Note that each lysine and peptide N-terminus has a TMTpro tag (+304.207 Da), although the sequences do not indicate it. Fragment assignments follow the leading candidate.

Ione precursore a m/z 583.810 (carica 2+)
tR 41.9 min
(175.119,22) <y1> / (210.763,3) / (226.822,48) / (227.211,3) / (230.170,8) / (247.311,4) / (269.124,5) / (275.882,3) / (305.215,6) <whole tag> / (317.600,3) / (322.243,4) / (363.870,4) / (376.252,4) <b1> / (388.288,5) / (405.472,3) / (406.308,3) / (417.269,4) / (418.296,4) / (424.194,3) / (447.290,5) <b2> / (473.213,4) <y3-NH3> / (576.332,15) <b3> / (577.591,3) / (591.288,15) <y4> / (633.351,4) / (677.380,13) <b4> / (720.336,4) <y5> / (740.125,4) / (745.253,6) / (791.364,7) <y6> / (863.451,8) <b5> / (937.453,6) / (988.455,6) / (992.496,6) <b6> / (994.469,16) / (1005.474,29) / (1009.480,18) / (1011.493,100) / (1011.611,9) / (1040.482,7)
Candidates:
1) AAETWER [99%]
Modified residues: only the fixed ones
Chemical formula: C45[13C]7H80N12[15N]2O16
Monoisotopic mass: 1165.6052 Da
Bonds covered: 6 of 6
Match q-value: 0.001
Protein match: Metallo proteinase related protein (Bd1265, Q6MNI9)
Location: 66-72
Neutral mass: 1165.605 Da
Order not shown by the fragments: none

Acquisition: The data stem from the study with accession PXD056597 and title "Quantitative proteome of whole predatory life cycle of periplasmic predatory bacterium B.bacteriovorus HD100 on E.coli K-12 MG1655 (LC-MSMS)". The origin of the sample is Bdellovibrio bacteriovorus HD100. Conditions of this sample: strain: HD100 and K-12 MG1655; material: cell pellet; genotype: wild type; medium: Ca/HEPES buffer. The proteins had been digested by trypsin. Acquisition instrument: Orbitrap Fusion Lumos.